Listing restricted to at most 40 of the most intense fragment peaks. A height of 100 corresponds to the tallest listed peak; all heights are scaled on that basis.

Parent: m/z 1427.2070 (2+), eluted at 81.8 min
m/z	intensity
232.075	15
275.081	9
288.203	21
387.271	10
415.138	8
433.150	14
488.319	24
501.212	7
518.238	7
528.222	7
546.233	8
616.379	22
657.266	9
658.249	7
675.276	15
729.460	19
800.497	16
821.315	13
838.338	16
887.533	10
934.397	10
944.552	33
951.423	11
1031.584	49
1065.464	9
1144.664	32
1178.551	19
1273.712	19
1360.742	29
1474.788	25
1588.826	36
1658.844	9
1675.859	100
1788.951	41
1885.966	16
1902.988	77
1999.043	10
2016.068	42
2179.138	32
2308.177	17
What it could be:
  AC[Carbamidomethyl]NSLEYLNLSNNSELSGSALQTVLR - 99%
Mods: carbamidomethylation on C2
Molecular formula: C119H197N35O44S
Precursor error: +0.7 ppm
Share of listed intensity explained: 99%
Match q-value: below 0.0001
Species: Entamoeba histolytica
Measured neutral mass: 2852.399 Da
Explained peaks:
mz,ion
232.075,b2
275.081,C[Carbamidomethyl]N internal
288.203,y2
387.271,y3
415.138,b4-H2O
433.150,b4
488.319,y4
518.238,a5
528.222,b5-H2O
546.233,b5
616.379,y5
657.266,b6-H2O
658.249,b6-NH3
675.276,b6
729.460,y6
800.497,y7
821.315,b7-NH3
838.338,b7
887.533,y8
934.397,b8-NH3
944.552,y9
951.423,b8
1031.584,y10
1065.464,b9
1144.664,y11
1178.551,b10
1273.712,y12
1360.742,y13
1474.788,y14
1588.826,y15
1658.844,y16-NH3
1675.859,y16
1788.951,y17
1885.966,y18-NH3
1902.988,y18
1999.043,y19-NH3
2016.068,y19
2179.138,y20
2308.177,y21

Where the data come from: The biological source of the sample is Entamoeba histolytica HM-1:IMSS. Experimental condition: strain: HM-1:IMSS; material: trophozoites; genotype: empty vector (pEhEx-HA mock); treatment: DSP crosslinking; medium: BIS medium; extract: anti-HA co-immunoprecipitation eluate. Proteins were subjected to digestion with trypsin. Source instrument: Orbitrap Fusion Lumos.